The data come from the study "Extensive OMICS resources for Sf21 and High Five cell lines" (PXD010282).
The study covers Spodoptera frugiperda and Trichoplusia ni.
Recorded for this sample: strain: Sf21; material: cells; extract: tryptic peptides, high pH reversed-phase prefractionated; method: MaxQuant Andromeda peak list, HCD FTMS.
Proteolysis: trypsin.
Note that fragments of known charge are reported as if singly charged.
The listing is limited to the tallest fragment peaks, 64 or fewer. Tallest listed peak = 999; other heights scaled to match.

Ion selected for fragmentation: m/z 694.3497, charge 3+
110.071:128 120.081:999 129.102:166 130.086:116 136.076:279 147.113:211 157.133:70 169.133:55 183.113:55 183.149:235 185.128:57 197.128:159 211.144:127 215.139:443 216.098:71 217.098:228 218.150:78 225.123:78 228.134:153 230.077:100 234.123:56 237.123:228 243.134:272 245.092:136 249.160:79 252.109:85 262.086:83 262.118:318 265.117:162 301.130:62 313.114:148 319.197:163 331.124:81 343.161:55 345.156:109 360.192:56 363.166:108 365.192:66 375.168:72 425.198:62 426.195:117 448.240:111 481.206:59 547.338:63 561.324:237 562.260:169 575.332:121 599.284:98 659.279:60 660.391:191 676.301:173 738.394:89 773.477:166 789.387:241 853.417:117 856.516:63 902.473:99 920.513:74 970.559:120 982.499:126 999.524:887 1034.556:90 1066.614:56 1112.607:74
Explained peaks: 147.113 -> y1 | 425.198 -> y3 | 562.260 -> y4 | 676.301 -> y5 | 789.387 -> y6 | 902.473 -> y7 | 999.524 -> y8 | 1112.607 -> y9 | 262.118 -> b2 | 363.166 -> b3 | 129.102 -> y1-18 | 130.086 -> y1-17 | 659.279 -> y5-17 | 982.499 -> y8-17 | 245.092 -> b2-17 | 345.156 -> b3-18 | 234.123 -> a2 | 183.149 -> internal LP-28 | 197.128 -> internal TL-18 | 211.144 -> internal LP | 215.139 -> internal TL | 216.098 -> internal NT | 228.134 -> internal LN | 230.077 -> internal ND | 237.123 -> internal TY-28 | 252.109 -> internal NH | 265.117 -> internal TY | 301.130 -> internal HY | 313.114 -> internal NDT-18 | 331.124 -> internal NDT | 343.161 -> internal LND | 365.192 -> internal INH | 575.332 -> internal PIINH | 738.394 -> internal PIINHY | 110.071 -> Imm-H | 120.081 -> Imm-F | 136.076 -> Imm-Y
Peptide call: FNTYLNDTLPIINHYDK [very high, 99%]
Theoretical neutral mass: 2080.0266 Da
Neutral mass: 2080.027 Da
Stretches of unproven order: F1-N2, Y4-T8, Y15-D16